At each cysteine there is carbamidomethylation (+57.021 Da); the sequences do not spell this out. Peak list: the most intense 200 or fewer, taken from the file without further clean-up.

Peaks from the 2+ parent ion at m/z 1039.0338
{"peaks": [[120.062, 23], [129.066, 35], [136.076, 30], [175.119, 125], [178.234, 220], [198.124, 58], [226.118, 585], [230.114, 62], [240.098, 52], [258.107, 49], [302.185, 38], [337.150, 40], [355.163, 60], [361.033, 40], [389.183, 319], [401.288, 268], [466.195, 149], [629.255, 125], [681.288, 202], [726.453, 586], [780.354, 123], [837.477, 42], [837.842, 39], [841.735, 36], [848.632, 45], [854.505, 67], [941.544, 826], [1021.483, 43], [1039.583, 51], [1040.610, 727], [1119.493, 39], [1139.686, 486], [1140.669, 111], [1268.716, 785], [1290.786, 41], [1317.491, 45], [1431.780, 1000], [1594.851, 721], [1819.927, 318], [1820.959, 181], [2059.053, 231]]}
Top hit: QEPQYYEVVSQPIDLLR 0.99
Modifications: none; Calculated monoisotopic mass: 2076.0528 Da; Precursor error: +0.1 ppm; Bonds covered: 11 of 16; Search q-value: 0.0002
Peak assignments:
y12 1431.78
y8 941.54
y11 1268.72
y13 1594.85
y6 726.45
PQ internal 226.12
y10 1139.69
PQY internal 389.18
y15 1819.93
y3 401.29
PQYYE internal 681.29
b4-17 466.20
y1 175.12
b5-17 629.26
PQYYEV internal 780.35
y7 854.51
a2 230.11
b3 355.16
PQ-28 internal 198.12
b2-18 240.10
b2 258.11
y7-17 837.48
b3-18 337.15
b9-17 1119.49
Imm-Y 136.08

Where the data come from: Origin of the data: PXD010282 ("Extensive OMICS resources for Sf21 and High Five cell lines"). Species listed for the study: Spodoptera frugiperda and Trichoplusia ni. Sample conditions: strain: High Five; material: cells; extract: tryptic peptides, high pH reversed-phase prefractionated; method: MaxQuant Andromeda peak list, HCD FTMS. The sample was digested using trypsin. Where isotope peaks gave a fragment's charge, it was converted to its singly charged m/z.